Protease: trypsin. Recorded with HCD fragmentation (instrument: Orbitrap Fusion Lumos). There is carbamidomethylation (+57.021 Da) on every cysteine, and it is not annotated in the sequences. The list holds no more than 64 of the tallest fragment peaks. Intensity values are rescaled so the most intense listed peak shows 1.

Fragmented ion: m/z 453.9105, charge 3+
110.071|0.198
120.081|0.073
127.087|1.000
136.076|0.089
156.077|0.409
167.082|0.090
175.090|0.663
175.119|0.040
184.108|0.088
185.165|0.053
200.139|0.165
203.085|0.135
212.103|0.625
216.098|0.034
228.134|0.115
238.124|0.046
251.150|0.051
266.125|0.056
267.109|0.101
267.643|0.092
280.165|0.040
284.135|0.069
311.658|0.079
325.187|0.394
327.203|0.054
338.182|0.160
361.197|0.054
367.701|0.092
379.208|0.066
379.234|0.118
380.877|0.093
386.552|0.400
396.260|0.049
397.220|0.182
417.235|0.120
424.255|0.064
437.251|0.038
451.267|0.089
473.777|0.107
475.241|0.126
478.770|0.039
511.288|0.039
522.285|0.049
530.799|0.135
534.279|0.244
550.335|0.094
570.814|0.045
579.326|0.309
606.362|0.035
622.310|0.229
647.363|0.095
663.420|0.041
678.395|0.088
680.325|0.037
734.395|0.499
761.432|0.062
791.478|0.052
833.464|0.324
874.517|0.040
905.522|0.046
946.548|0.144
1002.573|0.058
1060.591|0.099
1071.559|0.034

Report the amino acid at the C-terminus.
H (histidine).

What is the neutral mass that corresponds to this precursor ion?
Result 1358.710 Da; calc: (m/z − 1.00728) × 3.

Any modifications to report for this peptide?
Nope.

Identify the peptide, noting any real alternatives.
AMPNLVSLHLQH
Est. probability: 99%

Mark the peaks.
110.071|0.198 [Imm-H]
120.081|0.073 [?]
127.087|1.000 [?]
136.076|0.089 [?]
156.077|0.409 [y1]
167.082|0.090 [?]
175.090|0.663 [a2]
175.119|0.040 [?]
184.108|0.088 [int. PN-CO]
185.165|0.053 [?]
200.139|0.165 [int. NL-CO]
203.085|0.135 [b2]
212.103|0.625 [int. PN]
216.098|0.034 [?]
228.134|0.115 [int. NL]
238.124|0.046 [?]
251.150|0.051 [int. LH]
266.125|0.056 [y2-H2O]
267.109|0.101 [y2-NH3]
267.643|0.092 [y4++]
280.165|0.040 [?]
284.135|0.069 [y2]
311.658|0.079 [?]
325.187|0.394 [int. PNL]
327.203|0.054 [int. NLV]
338.182|0.160 [int. SLH]
361.197|0.054 [?]
367.701|0.092 [y6++]
379.208|0.066 [y3-H2O]
379.234|0.118 [?]
380.877|0.093 [?]
386.552|0.400 [y10+++]
396.260|0.049 [?]
397.220|0.182 [y3]
417.235|0.120 [y7++]
424.255|0.064 [int. PNLV]
437.251|0.038 [int. VSLH]
451.267|0.089 [int. SLHL]
473.777|0.107 [y8++]
475.241|0.126 [?]
478.770|0.039 [?]
511.288|0.039 [int. PNLVS]
522.285|0.049 [y9-NH3++]
530.799|0.135 [y9++]
534.279|0.244 [y4]
550.335|0.094 [?]
570.814|0.045 [y10-NH3++]
579.326|0.309 [y10++]
606.362|0.035 [?]
622.310|0.229 [?]
647.363|0.095 [y5]
663.420|0.041 [?]
678.395|0.088 [?]
680.325|0.037 [?]
734.395|0.499 [y6]
761.432|0.062 [?]
791.478|0.052 [?]
833.464|0.324 [y7]
874.517|0.040 [?]
905.522|0.046 [?]
946.548|0.144 [y8]
1002.573|0.058 [?]
1060.591|0.099 [y9]
1071.559|0.034 [?]